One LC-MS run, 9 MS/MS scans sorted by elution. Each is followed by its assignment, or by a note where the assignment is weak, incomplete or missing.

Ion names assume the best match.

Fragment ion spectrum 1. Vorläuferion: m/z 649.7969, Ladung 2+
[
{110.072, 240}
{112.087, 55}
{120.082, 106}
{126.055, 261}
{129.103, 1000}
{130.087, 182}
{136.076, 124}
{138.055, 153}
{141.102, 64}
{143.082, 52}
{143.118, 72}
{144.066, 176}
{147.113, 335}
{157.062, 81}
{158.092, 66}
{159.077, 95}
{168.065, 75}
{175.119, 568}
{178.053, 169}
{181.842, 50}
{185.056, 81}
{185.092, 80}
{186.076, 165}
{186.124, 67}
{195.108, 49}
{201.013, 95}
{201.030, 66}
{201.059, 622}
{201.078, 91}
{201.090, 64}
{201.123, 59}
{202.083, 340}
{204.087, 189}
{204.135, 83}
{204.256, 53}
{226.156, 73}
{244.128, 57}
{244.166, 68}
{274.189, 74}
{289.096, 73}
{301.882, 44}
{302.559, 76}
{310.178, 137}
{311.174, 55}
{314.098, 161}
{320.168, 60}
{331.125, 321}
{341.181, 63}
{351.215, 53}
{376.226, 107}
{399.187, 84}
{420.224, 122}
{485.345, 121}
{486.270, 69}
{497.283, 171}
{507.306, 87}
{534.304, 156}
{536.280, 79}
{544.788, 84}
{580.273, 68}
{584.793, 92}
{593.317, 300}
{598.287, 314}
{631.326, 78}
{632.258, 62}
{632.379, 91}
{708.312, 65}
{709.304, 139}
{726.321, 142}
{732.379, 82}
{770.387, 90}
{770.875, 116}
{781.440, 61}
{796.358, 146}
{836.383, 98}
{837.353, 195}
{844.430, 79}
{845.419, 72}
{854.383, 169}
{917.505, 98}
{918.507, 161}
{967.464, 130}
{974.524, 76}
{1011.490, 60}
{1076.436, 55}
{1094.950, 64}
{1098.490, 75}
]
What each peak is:
| m/z | ion |
|---|---|
| 129.103 | y1-H2O |
| 130.087 | y1-NH3 |
| 136.076 | imm. Y |
| 147.113 | y1 |
| 185.056 | b2-NH3 |
| 202.083 | b2 |
| 310.178 | y2 |
| 314.098 | b3-NH3 |
| 331.125 | b3 |
| 420.224 | y3-H2O |
| 709.304 | y5-NH3 |
| 726.321 | y5 |
| 837.353 | y6-NH3 |
| 854.383 | y6 |
| 967.464 | y7 |
Sequences that fit:
* SNEIQQC(+57.02)QYK isolated at M+1 [99%]
Chemical formula: C53H84N16O20S; Monoisotopic mass: 1296.5769 Da

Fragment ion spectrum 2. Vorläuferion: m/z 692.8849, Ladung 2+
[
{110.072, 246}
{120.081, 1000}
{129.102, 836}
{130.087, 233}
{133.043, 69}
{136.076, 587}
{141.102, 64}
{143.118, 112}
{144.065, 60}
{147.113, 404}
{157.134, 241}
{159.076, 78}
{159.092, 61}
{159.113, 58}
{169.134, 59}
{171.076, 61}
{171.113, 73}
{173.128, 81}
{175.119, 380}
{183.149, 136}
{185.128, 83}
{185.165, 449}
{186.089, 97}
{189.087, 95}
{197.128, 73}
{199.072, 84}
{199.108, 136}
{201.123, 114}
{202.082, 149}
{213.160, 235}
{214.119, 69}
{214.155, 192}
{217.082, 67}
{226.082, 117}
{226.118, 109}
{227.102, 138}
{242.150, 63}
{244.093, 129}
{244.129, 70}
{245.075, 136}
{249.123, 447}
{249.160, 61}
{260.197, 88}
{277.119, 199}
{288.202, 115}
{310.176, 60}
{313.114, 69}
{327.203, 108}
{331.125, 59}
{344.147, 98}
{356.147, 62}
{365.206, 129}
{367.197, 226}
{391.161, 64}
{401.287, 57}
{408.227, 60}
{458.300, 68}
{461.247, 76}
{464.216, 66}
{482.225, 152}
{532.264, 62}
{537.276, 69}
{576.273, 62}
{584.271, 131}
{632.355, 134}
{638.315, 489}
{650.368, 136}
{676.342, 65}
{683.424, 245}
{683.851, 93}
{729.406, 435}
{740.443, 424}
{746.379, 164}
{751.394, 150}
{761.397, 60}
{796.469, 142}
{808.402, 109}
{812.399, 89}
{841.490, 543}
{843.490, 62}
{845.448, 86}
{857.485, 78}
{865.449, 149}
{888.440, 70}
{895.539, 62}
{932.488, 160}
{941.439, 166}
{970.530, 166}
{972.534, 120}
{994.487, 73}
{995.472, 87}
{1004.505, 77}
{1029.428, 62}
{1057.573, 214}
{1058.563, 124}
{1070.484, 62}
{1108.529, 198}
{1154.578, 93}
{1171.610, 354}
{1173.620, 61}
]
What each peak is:
| m/z | ion |
|---|---|
| 175.119 | y1 |
| 185.165 | a2 |
| 213.160 | b2 |
| 288.202 | y2 |
| 310.176 | b3-NH3 |
| 313.114 | internal NSE-H2O |
| 327.203 | b3 |
| 331.125 | internal NSE |
| 401.287 | y3 |
| 683.424 | y6 |
| 740.443 | y7 |
| 841.490 | y8 |
| 970.530 | y9 |
| 1057.573 | y10 |
| 1154.578 | y11-NH3 |
| 1171.610 | y11 |
Sequences that fit:
* LVNSETGPGQILR isolated at M+1 [99%]
Chemical formula: C59H102N18O20; Monoisotopic mass: 1382.7518 Da

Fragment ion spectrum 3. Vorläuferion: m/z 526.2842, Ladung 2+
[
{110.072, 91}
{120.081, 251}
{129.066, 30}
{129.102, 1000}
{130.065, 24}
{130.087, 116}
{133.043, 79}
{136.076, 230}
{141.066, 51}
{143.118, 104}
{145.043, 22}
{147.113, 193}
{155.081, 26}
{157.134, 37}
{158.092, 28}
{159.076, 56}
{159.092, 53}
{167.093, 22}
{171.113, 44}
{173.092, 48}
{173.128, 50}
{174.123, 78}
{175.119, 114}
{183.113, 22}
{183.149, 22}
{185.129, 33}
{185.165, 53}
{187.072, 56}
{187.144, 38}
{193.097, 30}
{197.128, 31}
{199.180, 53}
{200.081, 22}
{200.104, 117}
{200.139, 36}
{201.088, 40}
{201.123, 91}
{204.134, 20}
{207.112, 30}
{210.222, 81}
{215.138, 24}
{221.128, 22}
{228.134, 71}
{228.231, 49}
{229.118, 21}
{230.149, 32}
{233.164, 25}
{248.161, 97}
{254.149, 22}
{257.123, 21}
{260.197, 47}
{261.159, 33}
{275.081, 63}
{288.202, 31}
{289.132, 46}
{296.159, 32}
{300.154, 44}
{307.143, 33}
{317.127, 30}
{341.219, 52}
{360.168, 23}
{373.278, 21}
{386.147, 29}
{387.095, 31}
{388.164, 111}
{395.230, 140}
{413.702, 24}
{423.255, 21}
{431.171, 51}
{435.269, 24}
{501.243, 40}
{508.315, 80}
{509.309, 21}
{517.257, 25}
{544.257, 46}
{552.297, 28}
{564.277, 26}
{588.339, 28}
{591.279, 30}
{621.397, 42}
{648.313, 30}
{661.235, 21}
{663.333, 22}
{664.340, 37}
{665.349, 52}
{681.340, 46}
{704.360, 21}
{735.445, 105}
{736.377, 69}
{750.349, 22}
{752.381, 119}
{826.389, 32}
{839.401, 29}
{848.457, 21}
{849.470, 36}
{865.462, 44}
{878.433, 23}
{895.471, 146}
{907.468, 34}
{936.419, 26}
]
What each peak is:
| m/z | ion |
|---|---|
| 120.081 | imm. F |
| 129.102 | a1 |
| 130.087 | y1-NH3 |
| 133.043 | imm. C(cam) |
| 147.113 | y1 |
| 230.149 | y2-H2O |
| 248.161 | y2 |
| 289.132 | a2 |
| 317.127 | b2 |
| 341.219 | internal NIL |
| 388.164 | internal C(+57.02)NI |
| 395.230 | y3 |
| 431.171 | b3 |
| 508.315 | y4 |
| 544.257 | b4 |
| 621.397 | y5 |
| 735.445 | y6 |
| 895.471 | y7 |
Sequences that fit:
* (+57.02)-VC(+57.02)NILFTK [90%]
Chemical formula: C47H78N12O13S; Monoisotopic mass: 1050.5532 Da

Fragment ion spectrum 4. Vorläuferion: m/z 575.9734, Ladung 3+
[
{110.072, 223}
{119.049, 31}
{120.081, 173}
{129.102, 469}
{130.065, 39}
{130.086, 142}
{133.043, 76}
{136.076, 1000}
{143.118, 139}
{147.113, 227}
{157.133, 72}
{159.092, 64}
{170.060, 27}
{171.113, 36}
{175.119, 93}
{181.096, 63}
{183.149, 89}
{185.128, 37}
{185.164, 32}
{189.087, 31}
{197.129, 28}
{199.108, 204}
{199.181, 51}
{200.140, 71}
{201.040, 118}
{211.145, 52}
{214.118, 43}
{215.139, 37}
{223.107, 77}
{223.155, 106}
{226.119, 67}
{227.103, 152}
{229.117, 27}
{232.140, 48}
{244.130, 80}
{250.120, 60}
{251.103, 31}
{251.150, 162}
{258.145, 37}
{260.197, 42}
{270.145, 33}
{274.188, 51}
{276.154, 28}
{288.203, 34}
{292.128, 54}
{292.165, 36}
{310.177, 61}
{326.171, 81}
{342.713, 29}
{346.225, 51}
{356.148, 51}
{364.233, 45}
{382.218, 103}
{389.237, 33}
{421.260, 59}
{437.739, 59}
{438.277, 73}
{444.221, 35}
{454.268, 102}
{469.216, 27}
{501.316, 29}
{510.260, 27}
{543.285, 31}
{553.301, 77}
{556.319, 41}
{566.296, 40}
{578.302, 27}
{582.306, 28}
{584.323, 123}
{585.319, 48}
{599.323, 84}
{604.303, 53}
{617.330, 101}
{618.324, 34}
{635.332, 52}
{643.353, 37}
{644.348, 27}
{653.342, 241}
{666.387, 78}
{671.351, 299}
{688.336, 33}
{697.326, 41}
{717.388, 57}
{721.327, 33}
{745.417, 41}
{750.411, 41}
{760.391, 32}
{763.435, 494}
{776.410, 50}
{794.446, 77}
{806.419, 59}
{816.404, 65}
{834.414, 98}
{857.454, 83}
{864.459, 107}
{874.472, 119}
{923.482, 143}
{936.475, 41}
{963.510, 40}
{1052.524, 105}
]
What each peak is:
| m/z | ion |
|---|---|
| 110.072 | imm. H |
| 129.102 | y1-H2O |
| 130.086 | y1-NH3 |
| 136.076 | imm. Y |
| 143.118 | internal LG-CO |
| 147.113 | y1 |
| 171.113 | internal LG |
| 183.149 | internal PL-CO |
| 211.145 | internal PL |
| 223.107 | internal YS-CO |
| 223.155 | a2 |
| 226.119 | internal QP |
| 229.117 | internal LD |
| 244.130 | internal DK |
| 251.103 | internal YS |
| 251.150 | b2 |
| 292.128 | internal YQ |
| 292.165 | y2-H2O |
| 310.177 | y2 |
| 326.171 | internal PLD |
| 346.225 | b3-H2O |
| 364.233 | b3 |
| 382.218 | y6++ |
| 421.260 | b4 |
| 437.739 | y7-NH3++ |
| 438.277 | y3 |
| 454.268 | internal PLDK |
| 553.301 | y4 |
| 578.302 | b10-NH3++ |
| 584.323 | b5 |
| 617.330 | internal PLDKY |
| 643.353 | a6 |
| 653.342 | b6-H2O |
| 666.387 | y5 |
| 671.351 | b6 |
| 745.417 | y6-H2O |
| 763.435 | y6 |
| 806.419 | a7 |
| 816.404 | b7-H2O |
| 834.414 | b7 |
| 874.472 | y7-NH3 |
Sequences that fit:
* HLLGYSYQPLDKYK isolated at M+1 [99%]
Chemical formula: C82H121N19O22; Monoisotopic mass: 1723.8934 Da

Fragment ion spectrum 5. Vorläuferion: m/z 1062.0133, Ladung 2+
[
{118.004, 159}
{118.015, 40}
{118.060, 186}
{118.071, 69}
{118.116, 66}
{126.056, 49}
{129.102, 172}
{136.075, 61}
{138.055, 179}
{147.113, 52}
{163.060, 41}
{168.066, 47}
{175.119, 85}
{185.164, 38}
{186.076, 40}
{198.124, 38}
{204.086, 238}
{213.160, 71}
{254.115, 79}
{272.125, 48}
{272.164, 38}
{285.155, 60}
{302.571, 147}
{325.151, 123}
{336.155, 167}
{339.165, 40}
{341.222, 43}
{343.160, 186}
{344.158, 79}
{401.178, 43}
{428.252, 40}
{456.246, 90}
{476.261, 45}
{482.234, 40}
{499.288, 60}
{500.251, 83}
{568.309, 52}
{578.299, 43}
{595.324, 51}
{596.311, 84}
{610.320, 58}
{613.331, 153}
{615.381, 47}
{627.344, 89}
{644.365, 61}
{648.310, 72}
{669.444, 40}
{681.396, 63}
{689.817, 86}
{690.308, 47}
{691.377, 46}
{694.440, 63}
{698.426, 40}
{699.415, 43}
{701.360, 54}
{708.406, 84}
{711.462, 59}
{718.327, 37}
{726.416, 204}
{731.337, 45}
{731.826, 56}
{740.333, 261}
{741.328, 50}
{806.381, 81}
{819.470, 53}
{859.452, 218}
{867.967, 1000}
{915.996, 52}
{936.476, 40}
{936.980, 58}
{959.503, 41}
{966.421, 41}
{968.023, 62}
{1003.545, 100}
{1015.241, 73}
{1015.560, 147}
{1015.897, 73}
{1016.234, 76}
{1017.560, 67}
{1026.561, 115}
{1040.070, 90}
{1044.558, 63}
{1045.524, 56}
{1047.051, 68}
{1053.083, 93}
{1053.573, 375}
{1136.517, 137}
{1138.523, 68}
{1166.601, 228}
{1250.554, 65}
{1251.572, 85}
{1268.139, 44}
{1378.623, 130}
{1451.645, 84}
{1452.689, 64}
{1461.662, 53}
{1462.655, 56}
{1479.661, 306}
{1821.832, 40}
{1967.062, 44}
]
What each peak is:
| m/z | ion |
|---|---|
| 129.102 | a1 |
| 136.075 | imm. Y |
| 476.261 | b3 |
| 644.365 | y7 |
| 648.310 | b5 |
| 689.817 | b12++ |
| 731.337 | b13-H2O++ |
| 731.826 | b13-NH3++ |
| 740.333 | b13++ |
| 806.381 | b7 |
| 966.421 | b8 |
| 1136.517 | b10 |
| 1250.554 | b11 |
| 1378.623 | b12 |
| 1461.662 | b13-H2O |
| 1462.655 | b13-NH3 |
| 1479.661 | b13 |
| 1821.832 | b17 |
Sequences that fit:
* (+57.02)-VYRGDGTC(+57.02)GLNQTPSSAIVA [35%]
* another sequence or form [65%]

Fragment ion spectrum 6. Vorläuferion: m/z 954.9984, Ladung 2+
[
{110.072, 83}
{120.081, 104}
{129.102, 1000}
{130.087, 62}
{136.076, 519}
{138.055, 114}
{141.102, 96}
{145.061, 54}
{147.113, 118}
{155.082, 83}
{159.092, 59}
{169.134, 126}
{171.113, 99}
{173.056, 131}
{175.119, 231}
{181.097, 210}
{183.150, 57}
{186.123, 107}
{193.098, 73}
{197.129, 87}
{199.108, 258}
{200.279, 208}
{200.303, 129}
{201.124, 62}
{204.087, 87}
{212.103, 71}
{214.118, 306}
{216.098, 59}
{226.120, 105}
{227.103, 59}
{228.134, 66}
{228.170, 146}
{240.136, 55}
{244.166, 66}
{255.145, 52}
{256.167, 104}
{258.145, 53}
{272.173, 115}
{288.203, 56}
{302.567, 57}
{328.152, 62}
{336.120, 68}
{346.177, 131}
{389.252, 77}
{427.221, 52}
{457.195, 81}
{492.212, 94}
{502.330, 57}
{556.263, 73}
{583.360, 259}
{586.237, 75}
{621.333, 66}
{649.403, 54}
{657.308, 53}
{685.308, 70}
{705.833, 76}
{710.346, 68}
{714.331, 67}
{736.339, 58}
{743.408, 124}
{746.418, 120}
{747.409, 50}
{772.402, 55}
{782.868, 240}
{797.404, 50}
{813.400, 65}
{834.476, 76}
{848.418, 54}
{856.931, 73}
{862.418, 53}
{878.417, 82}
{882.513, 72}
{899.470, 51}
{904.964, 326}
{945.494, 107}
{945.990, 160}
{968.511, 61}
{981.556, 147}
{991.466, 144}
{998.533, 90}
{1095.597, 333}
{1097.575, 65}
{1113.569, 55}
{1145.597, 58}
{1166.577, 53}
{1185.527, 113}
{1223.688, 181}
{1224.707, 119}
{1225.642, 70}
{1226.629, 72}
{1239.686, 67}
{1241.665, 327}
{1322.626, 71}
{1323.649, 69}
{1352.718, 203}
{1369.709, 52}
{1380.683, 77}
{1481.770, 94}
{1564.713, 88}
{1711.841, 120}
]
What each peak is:
| m/z | ion |
|---|---|
| 120.081 | imm. F |
| 169.134 | a2 |
| 175.119 | y1 |
| 197.129 | b2 |
| 288.203 | y2 |
| 328.152 | internal PTE |
| 389.252 | y3 |
| 427.221 | b4 |
| 457.195 | internal PTEE |
| 502.330 | y4 |
| 556.263 | b5 |
| 586.237 | internal PTEEE |
| 649.403 | y5 |
| 657.308 | a6 |
| 685.308 | b6 |
| 714.331 | internal PTEEEK |
| 797.404 | y13-NH3++ |
| 813.400 | b7 |
| 834.476 | y7 |
| 904.964 | y15++ |
| 945.494 | p-H2O++ |
| 945.990 | p-NH3++ |
| 981.556 | y8 |
| 1095.597 | y9 |
| 1223.688 | y10 |
| 1352.718 | y11 |
| 1481.770 | y12 |
| 1711.841 | y14 |
Sequences that fit:
* VPTEEEKNFNAFITLR isolated at M+1 [99%]
Chemical formula: C86H134N22O27; Monoisotopic mass: 1906.9789 Da

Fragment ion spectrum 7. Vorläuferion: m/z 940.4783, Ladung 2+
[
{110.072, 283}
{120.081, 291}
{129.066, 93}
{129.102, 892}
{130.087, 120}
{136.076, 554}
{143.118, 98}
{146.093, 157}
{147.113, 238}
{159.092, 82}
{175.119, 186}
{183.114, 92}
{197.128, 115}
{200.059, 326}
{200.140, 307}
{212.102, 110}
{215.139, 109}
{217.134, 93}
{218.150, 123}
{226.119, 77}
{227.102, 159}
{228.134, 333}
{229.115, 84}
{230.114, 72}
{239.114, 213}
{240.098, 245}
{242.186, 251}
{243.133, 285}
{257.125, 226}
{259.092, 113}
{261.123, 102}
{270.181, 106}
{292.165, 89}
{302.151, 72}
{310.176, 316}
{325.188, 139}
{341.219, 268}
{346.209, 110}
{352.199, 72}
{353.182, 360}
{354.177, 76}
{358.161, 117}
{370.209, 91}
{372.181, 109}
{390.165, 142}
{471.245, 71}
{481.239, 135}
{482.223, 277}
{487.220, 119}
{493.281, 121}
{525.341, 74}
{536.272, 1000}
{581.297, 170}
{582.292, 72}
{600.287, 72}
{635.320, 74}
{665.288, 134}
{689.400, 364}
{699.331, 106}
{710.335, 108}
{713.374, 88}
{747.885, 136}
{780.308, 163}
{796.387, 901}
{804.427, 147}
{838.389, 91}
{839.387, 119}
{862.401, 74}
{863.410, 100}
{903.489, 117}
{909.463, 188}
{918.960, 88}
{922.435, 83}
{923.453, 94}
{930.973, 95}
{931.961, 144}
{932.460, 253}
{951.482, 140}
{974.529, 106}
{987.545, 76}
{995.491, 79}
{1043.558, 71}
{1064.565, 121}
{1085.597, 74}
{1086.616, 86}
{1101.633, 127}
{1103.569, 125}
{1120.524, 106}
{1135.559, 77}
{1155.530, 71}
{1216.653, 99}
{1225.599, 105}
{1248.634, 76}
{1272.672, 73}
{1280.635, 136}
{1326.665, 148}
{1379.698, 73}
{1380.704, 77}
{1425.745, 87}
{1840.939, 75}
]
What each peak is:
| m/z | ion |
|---|---|
| 129.102 | y1-H2O |
| 130.087 | y1-NH3 |
| 136.076 | imm. Y |
| 147.113 | y1 |
| 239.114 | b2-H2O |
| 240.098 | b2-NH3 |
| 257.125 | b2 |
| 292.165 | y2-H2O |
| 310.176 | y2 |
| 352.199 | b3-H2O |
| 353.182 | b3-NH3 |
| 358.161 | internal EVE |
| 370.209 | b3 |
| 390.165 | internal YPE |
| 471.245 | internal LEVE |
| 481.239 | b4-H2O |
| 482.223 | b4-NH3 |
| 487.220 | internal PYPE |
| 536.272 | y4 |
| 581.297 | b5-NH3 |
| 699.331 | y5 |
| 710.335 | b6-NH3 |
| 796.387 | y6 |
| 838.389 | b7-H2O |
| 839.387 | b7-NH3 |
| 909.463 | y7 |
| 930.973 | p-NH3++ |
| 951.482 | b8-H2O |
| 1064.565 | b9-H2O |
| 1280.635 | y10 |
| 1379.698 | y11 |
| 1380.704 | y11 isotope |
Sequences that fit:
* QQLEVEELIPYPEYK isolated at M+2 [90%]
Chemical formula: C87H132N18O28; Monoisotopic mass: 1876.9458 Da

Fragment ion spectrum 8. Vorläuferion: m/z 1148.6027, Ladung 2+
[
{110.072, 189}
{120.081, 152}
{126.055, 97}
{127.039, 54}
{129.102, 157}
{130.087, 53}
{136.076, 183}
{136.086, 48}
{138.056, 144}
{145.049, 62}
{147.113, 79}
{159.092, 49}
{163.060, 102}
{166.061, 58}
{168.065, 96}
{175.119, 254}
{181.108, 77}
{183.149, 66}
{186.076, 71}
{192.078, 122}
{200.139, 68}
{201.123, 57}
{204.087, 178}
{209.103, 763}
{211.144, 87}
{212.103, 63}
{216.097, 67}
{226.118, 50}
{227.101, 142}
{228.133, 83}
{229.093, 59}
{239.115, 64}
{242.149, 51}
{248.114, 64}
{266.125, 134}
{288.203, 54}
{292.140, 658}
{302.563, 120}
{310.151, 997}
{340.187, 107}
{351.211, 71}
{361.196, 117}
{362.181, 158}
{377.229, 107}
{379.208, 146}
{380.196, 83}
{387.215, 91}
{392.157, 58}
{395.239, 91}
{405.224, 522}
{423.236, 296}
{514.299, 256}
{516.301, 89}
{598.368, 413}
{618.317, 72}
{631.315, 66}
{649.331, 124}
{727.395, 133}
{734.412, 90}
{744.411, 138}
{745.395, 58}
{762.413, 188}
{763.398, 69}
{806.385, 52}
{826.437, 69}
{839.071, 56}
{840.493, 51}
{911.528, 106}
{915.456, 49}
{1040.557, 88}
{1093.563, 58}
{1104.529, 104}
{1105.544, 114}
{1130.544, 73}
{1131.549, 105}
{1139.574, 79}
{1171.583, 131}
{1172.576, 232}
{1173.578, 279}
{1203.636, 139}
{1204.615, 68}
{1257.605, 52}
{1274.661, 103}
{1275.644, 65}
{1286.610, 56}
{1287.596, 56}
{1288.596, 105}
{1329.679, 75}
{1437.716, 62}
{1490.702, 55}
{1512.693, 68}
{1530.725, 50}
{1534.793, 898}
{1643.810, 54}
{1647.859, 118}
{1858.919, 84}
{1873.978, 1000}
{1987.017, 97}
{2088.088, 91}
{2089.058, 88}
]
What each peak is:
| m/z | ion |
|---|---|
| 110.072 | imm. H |
| 136.076 | imm. Y |
| 175.119 | y1 |
| 181.108 | a2 |
| 183.149 | internal LP-CO |
| 200.139 | internal IN-CO |
| 209.103 | b2 |
| 211.144 | internal LP |
| 227.101 | internal PE |
| 228.133 | internal IN |
| 239.115 | internal HT |
| 292.140 | b3-H2O |
| 310.151 | b3 |
| 340.187 | internal LPE |
| 395.239 | a4 |
| 405.224 | b4-H2O |
| 423.236 | b4 |
| 598.368 | y5 |
| 631.315 | b6-H2O |
| 649.331 | b6 |
| 727.395 | y6 |
| 744.411 | b7-H2O |
| 762.413 | b7 |
| 840.493 | y7 |
| 911.528 | y8 |
| 1040.557 | y9 |
| 1093.563 | b10 |
| 1203.636 | y10 |
| 1274.661 | y11 |
| 1437.716 | y12 |
| 1534.793 | y13 |
| 1647.859 | y14 |
| 1873.978 | y16 |
| 1987.017 | y17 |
| 2088.088 | y18 |
Sequences that fit:
* AHTLPELPYAYEALEPVINR [99%]
Chemical formula: C106H162N26O31; Monoisotopic mass: 2295.1899 Da

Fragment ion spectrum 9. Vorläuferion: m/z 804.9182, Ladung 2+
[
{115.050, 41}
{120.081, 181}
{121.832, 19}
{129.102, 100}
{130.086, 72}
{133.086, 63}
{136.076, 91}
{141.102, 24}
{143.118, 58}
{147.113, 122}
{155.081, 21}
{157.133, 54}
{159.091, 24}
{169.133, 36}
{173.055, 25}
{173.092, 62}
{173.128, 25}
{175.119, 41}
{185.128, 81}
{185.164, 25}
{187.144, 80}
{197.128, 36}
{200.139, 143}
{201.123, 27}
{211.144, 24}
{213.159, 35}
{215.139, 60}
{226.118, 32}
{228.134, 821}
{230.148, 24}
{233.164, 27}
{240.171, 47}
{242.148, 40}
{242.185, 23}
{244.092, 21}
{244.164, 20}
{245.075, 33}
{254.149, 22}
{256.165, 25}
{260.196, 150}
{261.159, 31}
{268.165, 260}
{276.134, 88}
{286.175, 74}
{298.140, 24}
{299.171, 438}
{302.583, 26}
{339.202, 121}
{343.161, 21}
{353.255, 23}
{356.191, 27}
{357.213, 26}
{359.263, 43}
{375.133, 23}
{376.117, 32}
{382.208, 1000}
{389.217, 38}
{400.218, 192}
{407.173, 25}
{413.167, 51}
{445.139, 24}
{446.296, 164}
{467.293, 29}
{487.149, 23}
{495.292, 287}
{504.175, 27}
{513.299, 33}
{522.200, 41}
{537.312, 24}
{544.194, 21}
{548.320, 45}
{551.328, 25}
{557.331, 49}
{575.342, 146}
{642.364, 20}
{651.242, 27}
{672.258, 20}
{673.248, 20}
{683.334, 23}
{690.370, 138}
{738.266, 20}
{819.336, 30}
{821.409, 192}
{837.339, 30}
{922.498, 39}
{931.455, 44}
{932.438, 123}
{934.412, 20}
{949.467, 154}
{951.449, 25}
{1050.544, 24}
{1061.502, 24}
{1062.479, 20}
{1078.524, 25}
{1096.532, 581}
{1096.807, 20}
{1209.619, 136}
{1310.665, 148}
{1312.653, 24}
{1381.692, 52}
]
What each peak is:
| m/z | ion |
|---|---|
| 115.050 | b1 |
| 120.081 | imm. F |
| 129.102 | y1-H2O |
| 130.086 | y1-NH3 |
| 147.113 | y1 |
| 155.081 | internal AT-H2O |
| 157.133 | internal IA-CO |
| 173.092 | internal AT |
| 185.128 | internal IA |
| 185.164 | internal VL-CO |
| 187.144 | internal TI-CO |
| 197.128 | internal TI-H2O |
| 200.139 | a2 |
| 213.159 | internal VL |
| 215.139 | internal TI |
| 228.134 | b2 |
| 233.164 | internal IF-CO |
| 242.185 | y2-H2O |
| 245.075 | internal DE |
| 260.196 | y2 |
| 261.159 | internal IF |
| 268.165 | internal IAT-H2O |
| 276.134 | internal FQ |
| 286.175 | internal IAT |
| 299.171 | b3 |
| 359.263 | y3 |
| 375.133 | internal QMD |
| 376.117 | internal MDE |
| 382.208 | b4-H2O |
| 389.217 | internal IFQ |
| 400.218 | b4 |
| 407.173 | internal FQM |
| 446.296 | y4 |
| 495.292 | b5-H2O |
| 504.175 | internal QMDE |
| 513.299 | b5 |
| 522.200 | internal FQMD |
| 557.331 | y5-H2O |
| 575.342 | y5 |
| 642.364 | b6-H2O |
| 690.370 | y6 |
| 821.409 | y7 |
| 931.455 | y8-H2O |
| 932.438 | y8-NH3 |
| 949.467 | y8 |
| 1078.524 | y9-H2O |
| 1096.532 | y9 |
| 1209.619 | y10 |
| 1310.665 | y11 |
| 1381.692 | y12 |
Sequences that fit:
* (+43.01)-AIATIFQMDESVLK [90%]
Chemical formula: C71H117N17O23S; Monoisotopic mass: 1607.8229 Da

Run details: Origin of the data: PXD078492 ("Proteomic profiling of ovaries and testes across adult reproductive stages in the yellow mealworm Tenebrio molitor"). Material from Tenebrio molitor was analysed. The study profiles the proteomes of adult yellow mealworm gonads to follow reproductive ageing. Ovaries and testes were taken from one eclosion cohort at 1, 20 and 50 days after eclosion: newly emerged adults, peak oviposition and post-peak. Conditions of this sample: material: ovary; time: 1 days post-eclosion. The digestion used trypsin. Acquired on Q Exactive HF with HCD.